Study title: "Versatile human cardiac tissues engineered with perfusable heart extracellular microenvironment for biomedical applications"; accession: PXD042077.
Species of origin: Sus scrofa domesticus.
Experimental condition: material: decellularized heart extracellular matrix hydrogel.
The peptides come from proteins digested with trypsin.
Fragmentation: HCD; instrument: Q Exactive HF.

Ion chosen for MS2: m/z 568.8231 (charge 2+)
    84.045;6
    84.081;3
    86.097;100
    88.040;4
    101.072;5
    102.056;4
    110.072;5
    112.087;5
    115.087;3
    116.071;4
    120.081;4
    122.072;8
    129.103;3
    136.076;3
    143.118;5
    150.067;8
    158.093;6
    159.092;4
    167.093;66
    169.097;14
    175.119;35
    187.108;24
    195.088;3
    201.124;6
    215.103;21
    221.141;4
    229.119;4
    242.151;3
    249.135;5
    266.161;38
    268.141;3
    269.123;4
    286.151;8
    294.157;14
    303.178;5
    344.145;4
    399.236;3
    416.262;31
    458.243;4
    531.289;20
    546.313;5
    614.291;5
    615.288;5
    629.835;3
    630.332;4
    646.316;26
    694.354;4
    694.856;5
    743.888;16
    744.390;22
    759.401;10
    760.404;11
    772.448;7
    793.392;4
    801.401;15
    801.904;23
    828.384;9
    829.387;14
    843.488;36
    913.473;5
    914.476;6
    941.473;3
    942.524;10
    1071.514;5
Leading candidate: H[Carbamidomethyl]VAGLWAGLR
Certainty: 45%
Also possible: [Carbamidomethyl]-HVAGLWAGLR, 40%; none of these, 15%
Fragment assignments (top candidate): 86.097 immonium L/I; 110.072 immonium H; 112.087 immonium R-NH3; 158.093 y1-NH3; 159.092 immonium W; 167.093 a1; 175.119 y1; 242.151 internal AGL; 266.161 a2; 294.157 b2; 399.236 y4-NH3; 416.262 y4; 772.448 y7; 843.488 y8